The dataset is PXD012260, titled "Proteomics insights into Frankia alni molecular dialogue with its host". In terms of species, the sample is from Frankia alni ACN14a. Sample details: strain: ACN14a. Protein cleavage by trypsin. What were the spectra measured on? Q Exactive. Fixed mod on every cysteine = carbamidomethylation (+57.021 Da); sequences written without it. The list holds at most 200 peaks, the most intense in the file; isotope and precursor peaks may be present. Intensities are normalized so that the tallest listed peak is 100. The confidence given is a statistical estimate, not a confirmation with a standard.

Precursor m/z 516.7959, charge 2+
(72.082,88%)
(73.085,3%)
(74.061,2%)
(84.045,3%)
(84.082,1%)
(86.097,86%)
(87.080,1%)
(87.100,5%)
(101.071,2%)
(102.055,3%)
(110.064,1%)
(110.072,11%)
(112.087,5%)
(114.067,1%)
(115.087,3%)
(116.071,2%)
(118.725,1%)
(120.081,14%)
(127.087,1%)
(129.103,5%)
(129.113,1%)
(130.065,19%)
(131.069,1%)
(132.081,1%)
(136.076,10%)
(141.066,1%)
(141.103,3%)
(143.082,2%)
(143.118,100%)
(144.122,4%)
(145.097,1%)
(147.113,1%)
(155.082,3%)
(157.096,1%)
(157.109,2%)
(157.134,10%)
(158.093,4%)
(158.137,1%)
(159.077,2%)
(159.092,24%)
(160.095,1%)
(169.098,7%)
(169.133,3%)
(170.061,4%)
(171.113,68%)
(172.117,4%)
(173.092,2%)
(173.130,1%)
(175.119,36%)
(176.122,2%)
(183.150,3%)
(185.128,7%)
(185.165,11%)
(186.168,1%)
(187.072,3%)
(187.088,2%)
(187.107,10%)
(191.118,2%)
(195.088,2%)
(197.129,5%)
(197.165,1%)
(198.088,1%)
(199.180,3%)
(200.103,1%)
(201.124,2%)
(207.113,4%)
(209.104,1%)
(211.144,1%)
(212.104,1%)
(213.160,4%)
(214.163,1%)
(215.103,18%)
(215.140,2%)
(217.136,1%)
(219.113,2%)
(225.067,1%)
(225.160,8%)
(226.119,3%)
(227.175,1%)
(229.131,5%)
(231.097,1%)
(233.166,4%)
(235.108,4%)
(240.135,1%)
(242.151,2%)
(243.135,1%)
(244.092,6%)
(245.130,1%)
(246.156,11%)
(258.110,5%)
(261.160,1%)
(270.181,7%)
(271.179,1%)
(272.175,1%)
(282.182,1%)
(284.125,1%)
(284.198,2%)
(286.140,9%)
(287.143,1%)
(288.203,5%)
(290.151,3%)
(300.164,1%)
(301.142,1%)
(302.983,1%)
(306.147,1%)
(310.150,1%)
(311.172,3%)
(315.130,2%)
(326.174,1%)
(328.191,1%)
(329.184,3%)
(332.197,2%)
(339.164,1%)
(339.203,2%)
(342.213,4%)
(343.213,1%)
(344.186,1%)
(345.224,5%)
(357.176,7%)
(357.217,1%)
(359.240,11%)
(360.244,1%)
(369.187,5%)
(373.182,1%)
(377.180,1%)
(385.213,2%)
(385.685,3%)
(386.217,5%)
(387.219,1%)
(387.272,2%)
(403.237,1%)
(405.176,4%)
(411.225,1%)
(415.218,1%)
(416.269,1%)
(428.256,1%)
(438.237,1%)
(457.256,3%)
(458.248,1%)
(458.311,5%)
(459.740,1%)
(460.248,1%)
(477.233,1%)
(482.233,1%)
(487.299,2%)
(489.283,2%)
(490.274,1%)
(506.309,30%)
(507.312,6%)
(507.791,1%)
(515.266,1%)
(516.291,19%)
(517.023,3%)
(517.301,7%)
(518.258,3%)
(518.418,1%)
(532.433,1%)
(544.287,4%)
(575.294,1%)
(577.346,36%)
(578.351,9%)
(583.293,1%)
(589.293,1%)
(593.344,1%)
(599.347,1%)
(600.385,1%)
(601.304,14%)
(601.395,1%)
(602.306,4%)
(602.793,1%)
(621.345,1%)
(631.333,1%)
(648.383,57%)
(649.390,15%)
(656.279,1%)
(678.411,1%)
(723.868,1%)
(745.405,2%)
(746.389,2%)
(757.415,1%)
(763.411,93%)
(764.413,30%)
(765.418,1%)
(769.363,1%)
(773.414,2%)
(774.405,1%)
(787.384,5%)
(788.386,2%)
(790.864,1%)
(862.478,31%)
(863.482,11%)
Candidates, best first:
#1 GLVDAAFLAR: confident
Cleavages seen: 8 of 9; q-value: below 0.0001; Protein match: D-isomer specific 2-hydroxyacid dehydrogenase (FRAAL1979, Q0RPA4); Protein's organism: Frankia alni; Precursor neutral mass: 1031.577 Da; Order taken from the database: G1-L2
Annotated peaks: 143.118 a2, 763.411 y7, 72.082 imm V, 86.097 imm L/I, 171.113 b2, 648.383 y6, 577.346 y5, 175.119 y1, 862.478 y8, 764.413 y7 isotope, 506.309 y4, 215.103 VD internal, 649.390 y6 isotope, 120.081 imm F, 359.240 y3, 863.482 y8 isotope, 185.165 LV-CO internal, 246.156 y2, 157.134 LA-CO internal, 187.107 VD-CO internal, 286.140 VDA internal, 578.351 y5 isotope, 270.181 b3, 357.176 VDAA internal, 185.128 LA internal, 507.312 y4 isotope, 229.131 y2-NH3, 87.100 imm L/I isotope, 258.110 DAA internal, 112.087 imm R-NH3, 405.176 DAAF internal, 213.160 LV internal, 342.213 y3-NH3, 158.093 y1-NH3, 144.122 a2 isotope, 172.117 b2 isotope, 233.166 FL-CO internal, 187.072 DA internal, 290.151 AAF internal, 115.087 AA-CO internal, 73.085 imm V isotope, 159.077 DA-CO internal, 489.283 y4-NH3, 745.405 y7-H2O, 746.389 y7-NH3, 385.213 b4, 191.118 AF-CO internal, 176.122 y1 isotope, 219.113 AF internal, 157.109 y1-H2O, 332.197 AFL internal, 143.082 AA internal, 360.244 y3 isotope, 186.168 LV-CO internal isotope, 261.160 FL internal, 403.237 AAFL internal, 158.137 LA-CO internal isotope, 287.143 VDA internal isotope, 343.213 y3-NH3 isotope, 129.113 imm R, 765.418 y7 2nd isotope, 438.237 b5-H2O, 507.791 precursor-H2O^2, 214.163 LV internal isotope